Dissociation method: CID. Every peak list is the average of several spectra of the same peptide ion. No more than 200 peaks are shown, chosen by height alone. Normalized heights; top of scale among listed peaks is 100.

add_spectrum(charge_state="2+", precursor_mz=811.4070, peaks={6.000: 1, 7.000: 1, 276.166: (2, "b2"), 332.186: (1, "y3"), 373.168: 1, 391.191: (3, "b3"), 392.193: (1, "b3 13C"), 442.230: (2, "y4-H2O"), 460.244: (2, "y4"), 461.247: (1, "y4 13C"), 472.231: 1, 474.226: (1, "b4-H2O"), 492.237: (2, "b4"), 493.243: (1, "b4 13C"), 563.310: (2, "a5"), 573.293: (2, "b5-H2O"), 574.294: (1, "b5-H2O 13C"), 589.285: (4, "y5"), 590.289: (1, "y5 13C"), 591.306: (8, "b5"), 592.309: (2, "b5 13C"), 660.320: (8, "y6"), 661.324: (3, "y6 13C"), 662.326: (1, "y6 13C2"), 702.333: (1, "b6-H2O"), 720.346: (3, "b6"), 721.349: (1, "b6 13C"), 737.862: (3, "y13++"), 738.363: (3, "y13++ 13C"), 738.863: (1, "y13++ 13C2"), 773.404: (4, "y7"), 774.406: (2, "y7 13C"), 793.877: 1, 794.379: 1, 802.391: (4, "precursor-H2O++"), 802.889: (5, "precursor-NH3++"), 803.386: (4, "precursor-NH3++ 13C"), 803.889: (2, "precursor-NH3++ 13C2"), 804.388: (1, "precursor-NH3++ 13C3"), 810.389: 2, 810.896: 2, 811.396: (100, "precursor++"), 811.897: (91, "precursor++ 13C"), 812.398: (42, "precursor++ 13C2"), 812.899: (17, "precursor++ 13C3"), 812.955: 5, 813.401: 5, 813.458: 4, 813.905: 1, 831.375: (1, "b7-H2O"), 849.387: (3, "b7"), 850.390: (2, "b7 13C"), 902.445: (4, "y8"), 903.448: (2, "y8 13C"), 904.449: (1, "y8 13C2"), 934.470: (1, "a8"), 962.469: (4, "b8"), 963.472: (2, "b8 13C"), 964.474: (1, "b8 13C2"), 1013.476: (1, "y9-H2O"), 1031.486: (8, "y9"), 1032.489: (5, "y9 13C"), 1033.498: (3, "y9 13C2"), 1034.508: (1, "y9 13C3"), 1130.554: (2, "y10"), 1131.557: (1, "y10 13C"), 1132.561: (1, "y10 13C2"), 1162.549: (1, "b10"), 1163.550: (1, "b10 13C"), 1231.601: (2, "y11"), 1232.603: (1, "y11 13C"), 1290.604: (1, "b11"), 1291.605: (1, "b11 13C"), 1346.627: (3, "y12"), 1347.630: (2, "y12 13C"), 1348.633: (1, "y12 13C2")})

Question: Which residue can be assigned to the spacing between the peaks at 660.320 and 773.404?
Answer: The peaks are 113.084 apart, matching leucine or isoleucine (L/I) with residue mass 113.084.

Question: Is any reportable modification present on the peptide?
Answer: No.

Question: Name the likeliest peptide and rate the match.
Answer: FKDTVEEIAEQQGK, near certain, 99%

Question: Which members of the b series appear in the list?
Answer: b2, b3, b4, b5, b6, b7, b8, b10 and b11.

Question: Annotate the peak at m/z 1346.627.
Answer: mz=1346.627; ion=y12; description=the last 12 residues (DTVEEIAEQQGK), charge 1+

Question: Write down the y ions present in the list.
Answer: y3, y4, y5, y6, y7, y8, y9, y10, y11, y12 and y13.